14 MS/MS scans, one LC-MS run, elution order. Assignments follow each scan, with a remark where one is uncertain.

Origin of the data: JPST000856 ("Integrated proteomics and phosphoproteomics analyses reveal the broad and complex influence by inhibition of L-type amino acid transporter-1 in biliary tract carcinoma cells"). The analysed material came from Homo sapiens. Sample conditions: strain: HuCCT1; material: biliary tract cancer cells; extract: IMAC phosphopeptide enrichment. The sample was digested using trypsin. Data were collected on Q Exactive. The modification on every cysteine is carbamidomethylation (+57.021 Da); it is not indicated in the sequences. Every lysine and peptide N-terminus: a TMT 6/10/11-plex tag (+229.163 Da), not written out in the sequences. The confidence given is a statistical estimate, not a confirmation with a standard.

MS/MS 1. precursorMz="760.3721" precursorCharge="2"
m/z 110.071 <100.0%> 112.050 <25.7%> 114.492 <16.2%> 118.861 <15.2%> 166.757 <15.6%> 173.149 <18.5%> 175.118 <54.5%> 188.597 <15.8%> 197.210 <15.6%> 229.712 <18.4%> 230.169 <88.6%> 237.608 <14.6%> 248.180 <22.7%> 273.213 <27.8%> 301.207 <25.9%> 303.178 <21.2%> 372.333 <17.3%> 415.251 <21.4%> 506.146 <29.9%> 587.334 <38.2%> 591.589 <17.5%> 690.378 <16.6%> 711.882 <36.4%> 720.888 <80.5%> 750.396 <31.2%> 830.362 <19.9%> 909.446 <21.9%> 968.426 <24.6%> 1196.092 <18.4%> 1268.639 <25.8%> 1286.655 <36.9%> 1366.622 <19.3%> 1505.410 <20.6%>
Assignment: ANTAY(ph)HLHQR, probability 98%
Modified residues: phosphorylation on Y5
Error: +0.1 ppm
Observed mass: 1518.730 Da
Marked peaks: [(110.071, "immonium H"), (175.118, "y1"), (230.169, "tag ion"), (273.213, "a1"), (301.207, "b1"), (303.178, "y2"), (415.251, "b2"), (587.334, "b4"), (690.378, "y5"), (830.362, "b5")]

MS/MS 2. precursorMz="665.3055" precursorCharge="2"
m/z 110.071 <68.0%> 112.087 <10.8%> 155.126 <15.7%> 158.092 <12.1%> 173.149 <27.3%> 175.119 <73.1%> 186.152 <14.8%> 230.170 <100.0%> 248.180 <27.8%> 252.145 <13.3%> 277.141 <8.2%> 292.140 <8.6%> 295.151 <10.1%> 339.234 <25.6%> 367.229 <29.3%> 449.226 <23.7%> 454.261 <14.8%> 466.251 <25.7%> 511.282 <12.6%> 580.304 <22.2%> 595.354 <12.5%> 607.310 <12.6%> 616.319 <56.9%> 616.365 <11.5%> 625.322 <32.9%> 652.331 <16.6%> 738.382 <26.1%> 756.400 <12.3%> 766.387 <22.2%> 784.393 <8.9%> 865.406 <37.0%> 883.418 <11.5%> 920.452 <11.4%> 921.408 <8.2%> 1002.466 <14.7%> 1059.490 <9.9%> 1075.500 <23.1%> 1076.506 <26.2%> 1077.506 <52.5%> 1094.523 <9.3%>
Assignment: HSGS(ph)WPGHR, probability 99%
Modified residues: phosphorylation on S4
Error: -1.0 ppm
Observed mass: 1328.596 Da
Marked peaks: [(110.071, "immonium H"), (112.087, "immonium R-17"), (158.092, "y1-17"), (175.119, "y1"), (230.170, "tag ion"), (292.140, "internal-PGH"), (295.151, "y2-17"), (339.234, "a1"), (367.229, "b1"), (449.226, "y4-17"), (454.261, "b2"), (466.251, "y4"), (511.282, "b3"), (580.304, "b4-98"), (616.319, "p-98^2"), (652.331, "y5"), (766.387, "b5-98"), (865.406, "y8-98"), (920.452, "b7-98")]

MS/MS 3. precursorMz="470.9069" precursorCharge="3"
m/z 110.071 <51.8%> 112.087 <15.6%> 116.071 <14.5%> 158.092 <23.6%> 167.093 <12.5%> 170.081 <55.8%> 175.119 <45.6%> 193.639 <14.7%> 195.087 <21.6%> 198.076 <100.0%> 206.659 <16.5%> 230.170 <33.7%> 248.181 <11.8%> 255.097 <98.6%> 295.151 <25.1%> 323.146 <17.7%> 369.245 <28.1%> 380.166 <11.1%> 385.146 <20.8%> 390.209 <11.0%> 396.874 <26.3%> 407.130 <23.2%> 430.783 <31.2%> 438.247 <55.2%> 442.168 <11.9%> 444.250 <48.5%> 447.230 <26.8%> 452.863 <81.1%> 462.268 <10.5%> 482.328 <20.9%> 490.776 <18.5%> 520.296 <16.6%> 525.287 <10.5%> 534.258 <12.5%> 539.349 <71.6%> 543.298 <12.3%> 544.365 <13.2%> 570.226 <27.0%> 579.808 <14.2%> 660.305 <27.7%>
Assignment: RLGPGS(ph)SGGSAR, probability 85%; or RLGPGSS(ph)GGSAR, probability 15%
The site of the modification is ambiguous.
Modified residues: phosphorylation on S6
Error: +0.7 ppm
Observed mass: 1409.699 Da
Marked peaks (top candidate): [(112.087, "immonium R-17"), (158.092, "y1-17"), (175.119, "y1"), (193.639, "b1^2"), (230.170, "tag ion"), (390.209, "y4"), (438.247, "p-98^3"), (447.230, "y5"), (462.268, "b8-98^2"), (482.328, "b2-17"), (490.776, "b9-98^2"), (534.258, "y6"), (539.349, "b3-17"), (660.305, "y8-98")]

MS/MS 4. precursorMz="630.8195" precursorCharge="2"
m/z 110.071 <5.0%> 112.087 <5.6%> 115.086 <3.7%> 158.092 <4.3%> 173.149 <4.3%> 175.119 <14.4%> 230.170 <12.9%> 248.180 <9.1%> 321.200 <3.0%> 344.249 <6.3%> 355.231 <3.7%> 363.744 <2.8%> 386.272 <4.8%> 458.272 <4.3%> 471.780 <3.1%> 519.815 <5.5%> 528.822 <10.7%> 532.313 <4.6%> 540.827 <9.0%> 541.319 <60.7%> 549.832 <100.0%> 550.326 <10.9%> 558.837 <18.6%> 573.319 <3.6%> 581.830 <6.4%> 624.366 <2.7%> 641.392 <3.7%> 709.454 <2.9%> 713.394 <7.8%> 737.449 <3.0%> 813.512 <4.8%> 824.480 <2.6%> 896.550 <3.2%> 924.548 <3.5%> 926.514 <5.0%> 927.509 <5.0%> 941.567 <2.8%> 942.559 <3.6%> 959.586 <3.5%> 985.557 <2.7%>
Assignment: RSVS(ph)LSM(ox)R, probability 45%; or RS(ph)VSLSM(ox)R, probability 40%
The site of the modification is ambiguous.
Observed mass: 1259.624 Da
Marked peaks (top candidate): [(112.087, "immonium R-17"), (158.092, "y1-17"), (175.119, "y1"), (230.170, "tag ion"), (321.200, "b4-98^2"), (386.272, "b1"), (458.272, "y4-64"), (581.830, "p-98^2"), (641.392, "b4-98")]

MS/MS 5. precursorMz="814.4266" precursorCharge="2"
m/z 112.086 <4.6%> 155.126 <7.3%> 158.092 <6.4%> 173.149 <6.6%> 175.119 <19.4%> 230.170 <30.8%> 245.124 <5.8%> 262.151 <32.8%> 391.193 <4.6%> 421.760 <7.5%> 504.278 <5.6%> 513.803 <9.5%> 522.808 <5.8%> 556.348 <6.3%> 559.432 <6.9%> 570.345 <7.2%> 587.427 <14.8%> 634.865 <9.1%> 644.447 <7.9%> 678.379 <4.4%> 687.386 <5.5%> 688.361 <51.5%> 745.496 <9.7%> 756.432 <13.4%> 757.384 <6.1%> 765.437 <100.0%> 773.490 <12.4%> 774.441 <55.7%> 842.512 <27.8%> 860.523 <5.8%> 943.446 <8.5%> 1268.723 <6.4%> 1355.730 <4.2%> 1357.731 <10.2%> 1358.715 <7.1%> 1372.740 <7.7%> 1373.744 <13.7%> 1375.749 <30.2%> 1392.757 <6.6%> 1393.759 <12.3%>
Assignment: KGES(ph)PSLESR, probability 99%
Modified residues: phosphorylation on S4
Error: +0.2 ppm
Observed mass: 1626.839 Da
Marked peaks: [(112.086, "immonium R-17"), (158.092, "y1-17"), (175.119, "y1"), (230.170, "tag ion"), (245.124, "y2-17"), (262.151, "y2"), (391.193, "y3"), (504.278, "y4"), (513.803, "b6-98^2"), (559.432, "a1"), (570.345, "b7-98^2"), (587.427, "b1"), (634.865, "b8-98^2"), (644.447, "b2"), (678.379, "b9-98^2"), (688.361, "y6"), (745.496, "a3"), (757.384, "y7-98"), (765.437, "p-98^2"), (773.490, "b3"), (842.512, "b4-98"), (943.446, "y9-98"), (1268.723, "b8-98")]

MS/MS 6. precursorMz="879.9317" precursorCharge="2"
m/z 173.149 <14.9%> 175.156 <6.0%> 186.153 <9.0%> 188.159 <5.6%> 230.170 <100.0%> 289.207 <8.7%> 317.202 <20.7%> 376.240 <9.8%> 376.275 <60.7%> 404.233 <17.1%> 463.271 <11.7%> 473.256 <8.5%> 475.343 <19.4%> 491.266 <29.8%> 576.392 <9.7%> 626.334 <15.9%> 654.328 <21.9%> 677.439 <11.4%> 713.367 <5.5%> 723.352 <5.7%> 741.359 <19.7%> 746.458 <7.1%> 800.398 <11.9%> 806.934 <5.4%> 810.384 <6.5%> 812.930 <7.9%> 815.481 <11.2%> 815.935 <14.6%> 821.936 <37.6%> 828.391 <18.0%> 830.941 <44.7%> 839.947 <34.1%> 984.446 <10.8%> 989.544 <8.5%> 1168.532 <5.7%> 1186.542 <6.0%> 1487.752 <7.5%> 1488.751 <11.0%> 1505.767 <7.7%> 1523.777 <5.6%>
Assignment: SSSYSSSS(ph)TTVK, probability 85%; or SSSYSSS(ph)STTVK, probability 15%
The site of the modification is ambiguous.
Modified residues: phosphorylation on S8
Error: -0.1 ppm
Observed mass: 1757.849 Da
Marked peaks (top candidate): [(230.170, "tag ion"), (289.207, "a1"), (317.202, "b1"), (376.240, "a2"), (376.275, "y1"), (404.233, "b2"), (463.271, "a3"), (473.256, "b3-18"), (475.343, "y2"), (491.266, "b3"), (576.392, "y3"), (626.334, "a4"), (654.328, "b4"), (677.439, "y4"), (713.367, "a5"), (723.352, "b5-18"), (741.359, "b5"), (746.458, "y5-98"), (800.398, "a6"), (810.384, "b6-18"), (828.391, "b6"), (830.941, "p-98^2"), (984.446, "b8-98"), (1186.542, "b10-98")]

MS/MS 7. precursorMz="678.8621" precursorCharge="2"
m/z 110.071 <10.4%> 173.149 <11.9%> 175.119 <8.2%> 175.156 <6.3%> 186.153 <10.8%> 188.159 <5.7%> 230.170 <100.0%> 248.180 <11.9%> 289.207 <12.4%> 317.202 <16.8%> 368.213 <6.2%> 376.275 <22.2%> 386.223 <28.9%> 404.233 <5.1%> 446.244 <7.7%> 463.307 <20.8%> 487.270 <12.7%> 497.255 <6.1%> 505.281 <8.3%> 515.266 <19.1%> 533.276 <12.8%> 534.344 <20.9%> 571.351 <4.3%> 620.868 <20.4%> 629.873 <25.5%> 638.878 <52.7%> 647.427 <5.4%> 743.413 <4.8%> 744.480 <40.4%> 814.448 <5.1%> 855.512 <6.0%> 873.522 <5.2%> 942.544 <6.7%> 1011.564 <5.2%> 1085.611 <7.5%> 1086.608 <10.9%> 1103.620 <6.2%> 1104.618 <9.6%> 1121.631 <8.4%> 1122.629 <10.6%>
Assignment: T(ph)SDPLASK, probability 50%; or TS(ph)DPLASK, probability 45%
The site of the modification is ambiguous.
Observed mass: 1355.710 Da
Marked peaks (top candidate): [(230.170, "tag ion"), (376.275, "y1"), (463.307, "y2"), (515.266, "b3-98"), (534.344, "y3"), (629.873, "p-98^2"), (647.427, "y4"), (744.480, "y5")]

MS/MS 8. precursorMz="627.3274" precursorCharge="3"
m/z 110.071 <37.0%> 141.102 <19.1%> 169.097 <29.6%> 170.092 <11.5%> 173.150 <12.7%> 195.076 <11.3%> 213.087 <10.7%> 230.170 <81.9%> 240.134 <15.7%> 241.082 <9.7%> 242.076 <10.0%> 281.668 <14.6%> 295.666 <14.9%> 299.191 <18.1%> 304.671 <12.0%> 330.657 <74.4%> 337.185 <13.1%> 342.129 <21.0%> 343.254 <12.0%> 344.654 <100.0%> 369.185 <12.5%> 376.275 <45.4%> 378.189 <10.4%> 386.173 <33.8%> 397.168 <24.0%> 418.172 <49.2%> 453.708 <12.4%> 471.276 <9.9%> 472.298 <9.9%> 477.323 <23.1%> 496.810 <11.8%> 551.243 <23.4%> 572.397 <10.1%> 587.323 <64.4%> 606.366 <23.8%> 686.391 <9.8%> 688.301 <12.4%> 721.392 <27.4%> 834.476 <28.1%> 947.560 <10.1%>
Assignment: S(ph)PGHM(ox)VILDQTK, probability 99%
Modified residues: phosphorylation on S1 and oxidation on M5
Error: -4.1 ppm
Observed mass: 1878.960 Da
Marked peaks: [(110.071, "immonium H"), (230.170, "tag ion"), (295.666, "b4-98^2"), (344.654, "b4^2"), (369.185, "b5-98^2"), (376.275, "y1"), (397.168, "b1"), (418.172, "b5^2"), (477.323, "y2"), (551.243, "b3"), (688.301, "b4")]

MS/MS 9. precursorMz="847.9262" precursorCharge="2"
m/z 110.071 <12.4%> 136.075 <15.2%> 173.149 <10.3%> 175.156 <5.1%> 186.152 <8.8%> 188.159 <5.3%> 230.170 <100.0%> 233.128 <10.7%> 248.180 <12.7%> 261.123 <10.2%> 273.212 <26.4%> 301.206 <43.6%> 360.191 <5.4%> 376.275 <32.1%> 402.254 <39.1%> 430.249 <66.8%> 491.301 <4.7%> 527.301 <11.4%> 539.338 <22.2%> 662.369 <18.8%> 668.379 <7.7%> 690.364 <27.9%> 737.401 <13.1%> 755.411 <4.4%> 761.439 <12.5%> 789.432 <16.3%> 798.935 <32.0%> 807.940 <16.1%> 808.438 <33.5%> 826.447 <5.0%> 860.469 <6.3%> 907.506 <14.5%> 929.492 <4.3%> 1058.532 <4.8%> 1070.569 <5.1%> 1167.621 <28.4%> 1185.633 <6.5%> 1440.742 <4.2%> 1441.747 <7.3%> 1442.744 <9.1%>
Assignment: AEPYVAS(ph)EYK, probability 99%
Modified residues: phosphorylation on S7
Error: +0.5 ppm
Observed mass: 1693.838 Da
Marked peaks: [(136.075, "immonium Y"), (230.170, "tag ion"), (233.128, "internal-PY-28"), (261.123, "internal-PY"), (273.212, "a1"), (301.206, "b1"), (360.191, "internal-PYV"), (376.275, "y1"), (402.254, "a2"), (430.249, "b2"), (527.301, "b3"), (539.338, "y2"), (662.369, "a4"), (668.379, "y3"), (690.364, "b4"), (737.401, "y4-98"), (761.439, "a5"), (789.432, "b5"), (798.935, "p-98^2"), (808.438, "y5-98"), (860.469, "b6"), (907.506, "y6-98"), (929.492, "b7-98"), (1058.532, "b8-98"), (1070.569, "y7-98"), (1167.621, "y8-98")]

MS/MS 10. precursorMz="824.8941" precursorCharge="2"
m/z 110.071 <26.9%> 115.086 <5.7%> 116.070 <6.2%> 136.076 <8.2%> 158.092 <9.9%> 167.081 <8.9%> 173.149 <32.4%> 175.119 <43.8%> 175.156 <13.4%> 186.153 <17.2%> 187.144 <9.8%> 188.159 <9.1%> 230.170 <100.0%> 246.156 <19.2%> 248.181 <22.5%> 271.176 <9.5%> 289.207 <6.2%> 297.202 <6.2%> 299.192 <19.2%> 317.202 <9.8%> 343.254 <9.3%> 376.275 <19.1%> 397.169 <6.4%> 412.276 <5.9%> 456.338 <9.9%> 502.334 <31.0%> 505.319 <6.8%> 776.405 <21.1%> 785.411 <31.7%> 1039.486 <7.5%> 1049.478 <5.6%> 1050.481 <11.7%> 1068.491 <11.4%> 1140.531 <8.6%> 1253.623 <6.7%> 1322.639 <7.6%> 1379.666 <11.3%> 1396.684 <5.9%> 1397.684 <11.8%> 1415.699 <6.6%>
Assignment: S(ph)LTSCSSDITLR, probability 80%
Observed mass: 1647.774 Da
Marked peaks: [(158.092, "y1-17"), (175.119, "y1"), (230.170, "tag ion"), (271.176, "y2-17"), (397.169, "b1"), (412.276, "b2-98"), (502.334, "y4"), (1049.478, "b8-98")]

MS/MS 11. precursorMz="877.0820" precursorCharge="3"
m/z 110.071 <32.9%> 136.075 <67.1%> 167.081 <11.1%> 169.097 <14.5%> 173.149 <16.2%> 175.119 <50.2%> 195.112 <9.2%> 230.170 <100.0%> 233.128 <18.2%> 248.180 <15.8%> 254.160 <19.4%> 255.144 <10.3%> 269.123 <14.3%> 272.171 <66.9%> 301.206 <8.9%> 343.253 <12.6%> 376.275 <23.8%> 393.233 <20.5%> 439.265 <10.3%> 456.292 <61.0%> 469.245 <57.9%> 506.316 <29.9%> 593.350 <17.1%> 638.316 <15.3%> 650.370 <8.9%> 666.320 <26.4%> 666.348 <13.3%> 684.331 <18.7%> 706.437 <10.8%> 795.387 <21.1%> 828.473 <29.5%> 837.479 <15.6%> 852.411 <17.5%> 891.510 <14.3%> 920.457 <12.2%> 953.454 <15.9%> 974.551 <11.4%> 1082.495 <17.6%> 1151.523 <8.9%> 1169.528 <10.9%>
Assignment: YLCEGTESPYQT(ph)GQLHPAIR, probability 90%; or YLCEGTESPY(ph)QTGQLHPAIR, probability 10%
The site of the modification is ambiguous.
Modified residues: phosphorylation on T12
Error: -0.2 ppm
Observed mass: 2628.224 Da
Marked peaks (top candidate): [(110.071, "immonium H"), (136.075, "immonium Y"), (169.097, "internal-PA"), (175.119, "y1"), (230.170, "tag ion"), (393.233, "b1"), (439.265, "y4-17"), (456.292, "y4"), (506.316, "b2"), (593.350, "y5"), (666.348, "b3"), (706.437, "y6"), (795.387, "b4"), (852.411, "b5"), (891.510, "y8"), (953.454, "b6"), (974.551, "y9-98"), (1082.495, "b7"), (1151.523, "b8-18"), (1169.528, "b8")]

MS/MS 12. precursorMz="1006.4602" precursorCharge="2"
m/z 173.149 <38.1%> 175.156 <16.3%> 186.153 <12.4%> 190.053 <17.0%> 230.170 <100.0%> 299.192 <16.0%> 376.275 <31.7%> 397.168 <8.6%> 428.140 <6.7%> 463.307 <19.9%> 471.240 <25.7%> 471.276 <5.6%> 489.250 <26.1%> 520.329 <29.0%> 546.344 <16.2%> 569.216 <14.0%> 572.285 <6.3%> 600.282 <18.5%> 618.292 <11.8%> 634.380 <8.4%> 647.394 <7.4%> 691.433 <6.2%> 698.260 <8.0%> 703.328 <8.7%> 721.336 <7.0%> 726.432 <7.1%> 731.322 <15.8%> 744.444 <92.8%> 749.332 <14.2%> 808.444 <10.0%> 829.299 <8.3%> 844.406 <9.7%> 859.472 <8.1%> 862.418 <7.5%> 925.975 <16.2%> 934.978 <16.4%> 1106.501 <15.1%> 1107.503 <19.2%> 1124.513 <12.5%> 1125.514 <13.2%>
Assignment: S(ph)GDEMIFDPTM(ox)SK, probability 99%
Modified residues: phosphorylation on S1 and oxidation on M11
Error: -1.3 ppm
Observed mass: 2010.906 Da
Marked peaks: [(230.170, "tag ion"), (376.275, "y1"), (397.168, "b1"), (463.307, "y2"), (471.240, "b3-98"), (546.344, "y3-64"), (569.216, "b3"), (600.282, "b4-98"), (647.394, "y4-64"), (698.260, "b4"), (731.322, "b5-98"), (744.444, "y5-64"), (808.444, "y5"), (829.299, "b5"), (844.406, "b6-98"), (859.472, "y6-64"), (1106.501, "b8-98"), (1107.503, "b8-98 13C")]

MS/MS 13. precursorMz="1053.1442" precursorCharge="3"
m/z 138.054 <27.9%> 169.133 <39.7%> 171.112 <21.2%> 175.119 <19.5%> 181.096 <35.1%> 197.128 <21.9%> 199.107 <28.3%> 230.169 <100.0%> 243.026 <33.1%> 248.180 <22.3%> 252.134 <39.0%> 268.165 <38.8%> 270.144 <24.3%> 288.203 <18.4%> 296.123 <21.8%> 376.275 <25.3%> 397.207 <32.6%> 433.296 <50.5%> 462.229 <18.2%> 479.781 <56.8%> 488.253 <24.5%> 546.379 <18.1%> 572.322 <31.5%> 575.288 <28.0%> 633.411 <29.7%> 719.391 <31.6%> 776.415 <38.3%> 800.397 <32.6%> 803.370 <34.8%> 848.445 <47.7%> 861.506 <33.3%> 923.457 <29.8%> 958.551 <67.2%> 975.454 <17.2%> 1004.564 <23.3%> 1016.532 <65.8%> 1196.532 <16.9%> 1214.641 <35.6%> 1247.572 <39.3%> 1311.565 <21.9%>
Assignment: EESPQCS(ph)ENQSSPMGLEPPMSLGK, probability 60%; or EESPQCSENQSS(ph)PMGLEPPMSLGK, probability 25%; or EESPQCSENQS(ph)SPMGLEPPMSLGK, probability 5%
The site of the modification is ambiguous.
Observed mass: 3156.411 Da
Marked peaks (top candidate): [(230.169, "tag ion"), (376.275, "y1"), (397.207, "internal-GLEP"), (433.296, "y2"), (479.781, "y7^2"), (488.253, "b2"), (546.379, "y3"), (575.288, "b3"), (633.411, "y4"), (800.397, "b5"), (861.506, "y6"), (958.551, "y7")]

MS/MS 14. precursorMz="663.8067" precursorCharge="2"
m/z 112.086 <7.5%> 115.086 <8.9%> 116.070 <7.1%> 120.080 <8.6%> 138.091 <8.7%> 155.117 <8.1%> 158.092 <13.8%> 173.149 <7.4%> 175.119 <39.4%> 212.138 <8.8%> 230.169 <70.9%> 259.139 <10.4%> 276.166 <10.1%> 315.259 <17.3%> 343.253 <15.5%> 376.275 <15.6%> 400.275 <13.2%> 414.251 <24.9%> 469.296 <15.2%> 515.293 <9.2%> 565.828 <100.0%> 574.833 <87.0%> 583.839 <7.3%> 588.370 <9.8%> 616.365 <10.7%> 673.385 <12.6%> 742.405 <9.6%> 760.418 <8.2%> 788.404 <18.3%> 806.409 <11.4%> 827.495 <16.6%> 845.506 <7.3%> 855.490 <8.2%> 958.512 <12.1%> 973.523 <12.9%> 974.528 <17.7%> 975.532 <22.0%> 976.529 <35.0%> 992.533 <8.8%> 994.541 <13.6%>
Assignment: LGS(ph)FGS(ph)ITR, probability 85%; or LGS(ph)FGSIT(ph)R, probability 15%
The site of the modification is ambiguous.
Modified residues: phosphorylation on S3 and phosphorylation on S6
Error: +0.3 ppm
Observed mass: 1325.599 Da
Marked peaks (top candidate): [(112.086, "immonium R-17"), (120.080, "immonium F"), (158.092, "y1-17"), (175.119, "y1"), (230.169, "tag ion"), (259.139, "y2-17"), (276.166, "y2"), (315.259, "a1"), (343.253, "b1"), (400.275, "b2"), (469.296, "b3-98"), (515.293, "y5-98"), (616.365, "b4-98"), (673.385, "b5-98")]